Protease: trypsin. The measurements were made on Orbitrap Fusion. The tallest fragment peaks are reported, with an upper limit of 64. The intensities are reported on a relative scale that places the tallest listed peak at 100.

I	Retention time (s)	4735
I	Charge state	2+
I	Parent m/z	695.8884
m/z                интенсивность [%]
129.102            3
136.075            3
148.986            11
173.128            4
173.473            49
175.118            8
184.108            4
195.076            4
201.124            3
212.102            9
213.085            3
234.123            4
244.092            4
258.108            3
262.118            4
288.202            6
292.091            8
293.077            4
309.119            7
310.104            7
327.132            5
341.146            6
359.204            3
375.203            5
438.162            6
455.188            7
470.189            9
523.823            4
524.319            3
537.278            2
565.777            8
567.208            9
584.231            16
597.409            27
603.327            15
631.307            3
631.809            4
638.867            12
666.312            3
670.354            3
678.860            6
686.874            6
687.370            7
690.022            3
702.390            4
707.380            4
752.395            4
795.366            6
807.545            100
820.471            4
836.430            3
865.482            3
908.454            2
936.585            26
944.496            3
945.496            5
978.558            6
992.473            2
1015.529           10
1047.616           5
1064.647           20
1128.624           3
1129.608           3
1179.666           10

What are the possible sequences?
1. NPDQEPIPLVLR | 0.99

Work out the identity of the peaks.
ion	m/z
y1	175.118
a2	184.108
b2-NH3	195.076
b2	212.102
int. PD	213.085
int. DQ	244.092
int. QE	258.108
y2	288.202
b3-H2O	309.119
b3-NH3	310.104
b3	327.132
int. PDQ	341.146
b4-NH3	438.162
b4	455.188
int. PDQE	470.189
y9-H2O 2+	523.823
y9-NH3 2+	524.319
b5-NH3	567.208
b5	584.231
y5	597.409
y11 2+	638.867
precursor-H2O 2+	686.874
precursor-NH3 2+	687.370
y7	807.545
y8	936.585
y9-NH3	1047.616
y9	1064.647
y10	1179.666
Likely also present: NFLANQVPFPSR (2+), giving b2 262.118, y3 359.204, b3 375.203, y5 603.327, y6 702.390, y8 944.496, y9 1015.529